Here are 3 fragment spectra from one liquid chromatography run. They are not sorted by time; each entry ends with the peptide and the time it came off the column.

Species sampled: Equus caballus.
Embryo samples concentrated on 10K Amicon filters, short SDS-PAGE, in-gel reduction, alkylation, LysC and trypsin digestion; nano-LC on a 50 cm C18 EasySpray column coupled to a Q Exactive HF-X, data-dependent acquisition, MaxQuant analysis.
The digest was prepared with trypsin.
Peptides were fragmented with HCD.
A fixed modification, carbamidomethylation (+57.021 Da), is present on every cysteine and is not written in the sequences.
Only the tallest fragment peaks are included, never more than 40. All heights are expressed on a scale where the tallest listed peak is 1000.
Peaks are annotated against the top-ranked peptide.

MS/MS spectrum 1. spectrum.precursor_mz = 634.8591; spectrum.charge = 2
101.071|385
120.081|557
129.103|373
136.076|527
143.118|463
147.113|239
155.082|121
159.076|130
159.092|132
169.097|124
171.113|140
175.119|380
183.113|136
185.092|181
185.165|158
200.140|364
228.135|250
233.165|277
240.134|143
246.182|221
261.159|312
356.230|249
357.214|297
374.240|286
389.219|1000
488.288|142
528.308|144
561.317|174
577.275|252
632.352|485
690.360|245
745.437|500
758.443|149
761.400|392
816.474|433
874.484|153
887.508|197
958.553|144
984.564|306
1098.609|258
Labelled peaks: y1 +R (175.12), y4 +WIS (561.32), y5 +A (632.35), y6 +I (745.44), y7 +A (816.47), y8 +A (887.51), y9 +P (984.56), y11 +GG (1098.61), b2 +GL (171.11), b3 +G (228.14), a2 (143.12), a3 (200.14), internal-PAA (240.13), imm. W (159.09)
Peptide call: GLGGPAAIAWISR - high, 99%
RT: 39.9 min

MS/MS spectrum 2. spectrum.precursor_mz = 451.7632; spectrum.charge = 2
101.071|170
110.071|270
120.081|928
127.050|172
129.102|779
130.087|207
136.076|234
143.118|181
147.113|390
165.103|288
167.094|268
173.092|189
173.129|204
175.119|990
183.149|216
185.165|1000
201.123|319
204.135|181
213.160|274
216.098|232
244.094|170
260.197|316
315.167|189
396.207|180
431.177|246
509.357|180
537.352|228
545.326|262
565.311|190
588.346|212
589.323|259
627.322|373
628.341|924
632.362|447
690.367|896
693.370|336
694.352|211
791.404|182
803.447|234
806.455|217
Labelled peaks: y1 +K (147.11), y2 +L (260.20), y5 +AEE (589.32), y6 +T (690.37), y7 +L (803.45), b2 +VL (213.16), y1-H2O (129.10), y1-NH3 (130.09), a2 (185.17), internal-TAEE (431.18)
Peptide call: VLTAEELK - high, 98%
RT: 28.7 min

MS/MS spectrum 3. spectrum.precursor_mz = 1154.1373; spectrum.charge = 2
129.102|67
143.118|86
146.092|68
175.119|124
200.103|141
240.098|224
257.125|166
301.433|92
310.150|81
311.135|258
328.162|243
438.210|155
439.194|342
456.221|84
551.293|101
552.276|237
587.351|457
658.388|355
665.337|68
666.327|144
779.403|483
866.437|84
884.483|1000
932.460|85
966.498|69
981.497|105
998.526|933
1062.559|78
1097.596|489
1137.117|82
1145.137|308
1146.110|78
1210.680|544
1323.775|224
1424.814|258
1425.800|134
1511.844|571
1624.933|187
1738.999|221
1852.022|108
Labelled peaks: y1 +R (175.12), y5 (587.35), y6 +A (658.39), y8 +PE (884.48), y9 +N (998.53), y12 +LLV (1323.78), y13 +T (1424.81), y14 +S (1511.84), y15 +L (1624.93), b2 +QQ (257.13), b3 +A (328.16), b4 +Q (456.22), b10 (1097.60), b11 +L (1210.68), y9-NH3 (981.50), b2-NH3 (240.10), b3-H2O (310.15), b3-NH3 (311.14), b4-H2O (438.21), b4-NH3 (439.19), b5-H2O (551.29), b5-NH3 (552.28), b6-H2O (665.34), b6-NH3 (666.33), b7-NH3 (779.40), b8-NH3 (866.44), b9-H2O (966.50), prec-H2O²⁺ (1145.14), internal-QA (200.10)
Peptide call: QQAQLNLSTLLVNPEAPTLTR - high, 99%
RT: 43.9 min